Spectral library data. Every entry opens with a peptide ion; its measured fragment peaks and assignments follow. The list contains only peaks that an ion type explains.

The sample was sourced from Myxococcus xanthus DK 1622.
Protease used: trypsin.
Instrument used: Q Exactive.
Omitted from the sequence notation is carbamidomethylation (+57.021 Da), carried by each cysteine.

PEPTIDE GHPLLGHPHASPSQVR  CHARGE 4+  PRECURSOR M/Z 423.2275
143.118 11 internal-LG-CO
158.092 7 y1-NH3
167.093 43 a2
171.112 10 internal-LG
175.119 30 y1
183.149 23 internal-PL-CO
195.088 100 b2
211.144 13 internal-PL
235.119 16 internal-HP
274.187 15 y2
293.669 14 y5++
385.219 8 y3-NH3
402.245 21 y3
472.250 7 y4-NH3
473.756 7 b9++
489.278 31 y4
518.308 13 b5
586.331 27 y5
673.361 7 y6
744.400 9 y7
978.508 10 y9
Assignment confidence: 99%

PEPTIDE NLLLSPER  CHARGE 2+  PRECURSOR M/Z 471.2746
70.066 31 P immonium
86.097 100 L/I immonium
102.055 4 E immonium
175.119 13 y1
200.139 41 a2
228.134 16 b2
341.218 8 b3
488.247 11 y4
601.331 22 y5
714.414 23 y6
Assignment confidence: 95%

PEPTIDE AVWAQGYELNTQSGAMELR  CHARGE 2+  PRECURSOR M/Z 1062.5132
159.092 100 W immonium
171.113 13 b2
175.119 26 y1
258.124 26 internal-WA
288.203 22 y2
357.192 52 b3
386.182 19 internal-WAQ
417.245 10 y3
428.231 34 b4
548.287 14 y4
556.287 8 b5
613.308 10 b6
676.346 20 y6
763.380 30 y7
891.436 17 y8
905.417 5 b8
992.483 27 y9
1089.498 5 y10-NH3
1106.528 58 y10
1219.612 42 y11
1331.630 5 y12-NH3
1348.656 40 y12
1511.716 28 y13
1551.714 10 y14-NH3
1568.740 85 y14
1679.765 16 y15-NH3
1696.783 27 y15
1767.842 18 y16
Assignment confidence: 99%

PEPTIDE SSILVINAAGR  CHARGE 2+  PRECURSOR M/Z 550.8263
86.097 100 L/I immonium
115.087 4 internal-AA-CO
143.082 6 internal-AA
147.076 3 a2
173.129 4 internal-SI-CO
175.071 7 b2
175.119 11 y1
185.165 7 internal-LV-CO
199.180 8 internal-IL-CO
201.124 5 internal-SI
213.160 6 internal-LV
227.175 7 internal-IL
232.140 4 y2
270.145 36 b3-H2O
288.155 27 b3
383.227 3 b4-H2O
401.239 10 b4
488.257 18 y5
601.341 46 y6
700.410 42 y7
813.494 30 y8
Assignment confidence: 99%

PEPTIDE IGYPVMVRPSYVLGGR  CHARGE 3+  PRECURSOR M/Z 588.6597
136.076 100 Y immonium
143.118 6 a2
158.092 4 y1-NH3
169.134 29 internal-PV-CO
171.113 10 b2
175.119 13 y1
185.092 3 internal-PS
185.166 4 internal-VL-CO
197.129 16 internal-PV
213.160 4 internal-VL
289.161 4 y3
334.179 3 b3
402.249 3 y4
477.603 8 y13+++
552.321 7 y10++
617.840 37 y11++
667.375 30 y12++
707.392 4 y13-NH3++
715.901 92 y13++
797.433 9 y14++
825.943 37 y15++
848.464 12 y8
1217.640 4 y11-NH3
Assignment confidence: 99%